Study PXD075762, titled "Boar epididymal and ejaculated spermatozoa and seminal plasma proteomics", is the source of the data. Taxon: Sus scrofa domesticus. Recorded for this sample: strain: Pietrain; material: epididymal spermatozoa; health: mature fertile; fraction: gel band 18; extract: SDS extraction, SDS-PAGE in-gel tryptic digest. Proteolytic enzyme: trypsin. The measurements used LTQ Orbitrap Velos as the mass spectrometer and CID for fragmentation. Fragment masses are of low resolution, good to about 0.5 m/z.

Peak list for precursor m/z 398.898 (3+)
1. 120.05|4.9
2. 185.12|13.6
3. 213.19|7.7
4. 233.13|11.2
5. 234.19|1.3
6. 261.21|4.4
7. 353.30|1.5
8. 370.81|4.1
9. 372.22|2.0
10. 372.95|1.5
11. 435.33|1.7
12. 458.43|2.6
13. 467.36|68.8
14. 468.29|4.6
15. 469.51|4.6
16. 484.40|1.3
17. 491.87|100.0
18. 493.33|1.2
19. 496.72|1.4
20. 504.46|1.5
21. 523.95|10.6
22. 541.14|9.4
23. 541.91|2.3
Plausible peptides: {"LVIENPEKPR": "highly likely, 90%"}
Modified residues: none
Monoisotopic mass: 1193.6768 Da
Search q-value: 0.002
From protein: LYR motif containing 4 (LYRM4, A0A4X1SKN3)
Protein's organism: Sus scrofa
Stretches of unproven order: I3-E4, N5-R10
Ion assignments: [(370.81, "y6²⁺"), (491.87, "y8²⁺"), (541.14, "y9²⁺"), (213.19, "b2"), (185.12, "a2")]